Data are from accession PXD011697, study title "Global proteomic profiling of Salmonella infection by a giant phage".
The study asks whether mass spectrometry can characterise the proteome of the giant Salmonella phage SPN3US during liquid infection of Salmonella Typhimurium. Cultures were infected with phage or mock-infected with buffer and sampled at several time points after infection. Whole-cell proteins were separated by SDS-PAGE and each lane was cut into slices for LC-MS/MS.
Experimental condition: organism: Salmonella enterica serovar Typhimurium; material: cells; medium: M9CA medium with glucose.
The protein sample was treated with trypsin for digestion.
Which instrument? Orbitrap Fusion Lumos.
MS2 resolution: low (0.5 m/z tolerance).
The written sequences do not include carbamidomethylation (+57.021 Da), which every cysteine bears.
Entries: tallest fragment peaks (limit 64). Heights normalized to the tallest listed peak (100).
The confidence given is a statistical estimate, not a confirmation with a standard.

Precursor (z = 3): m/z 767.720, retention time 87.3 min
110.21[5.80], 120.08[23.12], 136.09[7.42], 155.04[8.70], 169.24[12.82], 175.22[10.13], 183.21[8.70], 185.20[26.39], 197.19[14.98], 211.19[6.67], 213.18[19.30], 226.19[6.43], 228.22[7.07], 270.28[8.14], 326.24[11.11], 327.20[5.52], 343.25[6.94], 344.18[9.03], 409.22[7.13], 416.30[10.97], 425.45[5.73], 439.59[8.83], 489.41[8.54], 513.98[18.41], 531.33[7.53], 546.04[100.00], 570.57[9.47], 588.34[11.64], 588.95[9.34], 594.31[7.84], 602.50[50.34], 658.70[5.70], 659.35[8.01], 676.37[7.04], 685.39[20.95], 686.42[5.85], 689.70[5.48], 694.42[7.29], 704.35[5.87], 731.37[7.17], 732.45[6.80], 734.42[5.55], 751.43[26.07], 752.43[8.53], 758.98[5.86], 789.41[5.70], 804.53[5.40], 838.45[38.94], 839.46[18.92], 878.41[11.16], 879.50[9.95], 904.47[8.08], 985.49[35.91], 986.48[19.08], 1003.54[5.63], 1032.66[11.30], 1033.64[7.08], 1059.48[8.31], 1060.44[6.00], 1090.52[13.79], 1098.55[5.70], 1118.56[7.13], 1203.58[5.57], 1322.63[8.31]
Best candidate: (+42.01)-LGMLHHFPDLLFSGYDIQR, probability 75%
Peaks accounted for:
Imm-H	110.21
Imm-F	120.08
Imm-Y	136.09
y1+	175.22
a2+	185.20
b2+	213.18
b3-H2O+	326.24
b3+	344.18
y3+	416.30
b11+++ or b7++	439.59
y4+	531.33
b9++	546.04
b5+	594.31
b10++	602.50
y5-H2O+	676.37
y5+	694.42
b6+	731.37
y6-NH3+	734.42
y6+	751.43
y6+ isotope	752.43
b14++	804.53
y7+	838.45
y7+ isotope	839.46
b7+	878.41
y8+	985.49
y8+ isotope	986.48
b9+	1090.52
y9+	1098.55
b10+	1203.58